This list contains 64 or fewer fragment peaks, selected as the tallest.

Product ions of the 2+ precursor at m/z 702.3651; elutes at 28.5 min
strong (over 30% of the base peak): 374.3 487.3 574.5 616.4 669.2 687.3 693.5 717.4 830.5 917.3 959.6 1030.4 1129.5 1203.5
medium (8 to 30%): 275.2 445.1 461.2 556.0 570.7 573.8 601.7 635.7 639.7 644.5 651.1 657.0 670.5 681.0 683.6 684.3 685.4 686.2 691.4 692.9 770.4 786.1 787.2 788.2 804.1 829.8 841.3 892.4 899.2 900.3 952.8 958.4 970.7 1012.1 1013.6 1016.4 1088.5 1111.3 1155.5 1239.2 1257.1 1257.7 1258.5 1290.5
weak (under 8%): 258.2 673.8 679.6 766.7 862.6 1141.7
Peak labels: 275.2 -> y2 +QK; 374.3 -> y3 +V; 487.3 -> y4 +I; 616.4 -> y5 +E; 717.4 -> y6 +T; 830.5 -> y7 +I; 959.6 -> y8 +E; 1088.5 -> y9 +E; 1203.5 -> y10 +D; 1290.5 -> y11 +S; 445.1 -> b4; 574.5 -> b5 +E; 687.3 -> b6 +I; 788.2 -> b7 +T; 917.3 -> b8 +E; 1030.4 -> b9 +I; 1129.5 -> b10 +V; 1257.7 -> b11 +Q; 258.2 -> y2-17; 669.2 -> b6-18; 770.4 -> b7-18; 693.5 -> parent-18^2+; 1258.5 -> b11 M+1
Peptide call: ISDEEITEIVQK
Probability: 0.99
Next best: none
Modifications: none
Mass error: -2.5 ppm
Explained intensity: 64%
Bonds covered: 11 of 11
Protein's organism: Anaerotignum neopropionicum
Observed mass: 1402.716 Da
Stretches of unproven order: none

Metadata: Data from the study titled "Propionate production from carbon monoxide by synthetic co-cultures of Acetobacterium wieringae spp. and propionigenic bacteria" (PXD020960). The study's record names Acetobacterium wieringae and Anaerotignum neopropionicum DSM 3847. Conditions of this sample: strain: Acetobacterium wieringae strain JM + Anaerotignum neopropionicum DSM 3847; material: cell pellet; treatment: carbon monoxide with 20 mM acetate; medium: basal medium with 1 mM formate, 0.1 g/L yeast extract, 20 mM acetate, CO/N2/CO2 (50:30:20) headspace; time: day 4; extract: SDS lysate, in-gel trypsin digest; fraction: gel slice 2. Digestion: trypsin. Mass spectrometer LTQ Orbitrap, fragmentation CID. Fragment masses are of low resolution, good to about 0.5 m/z.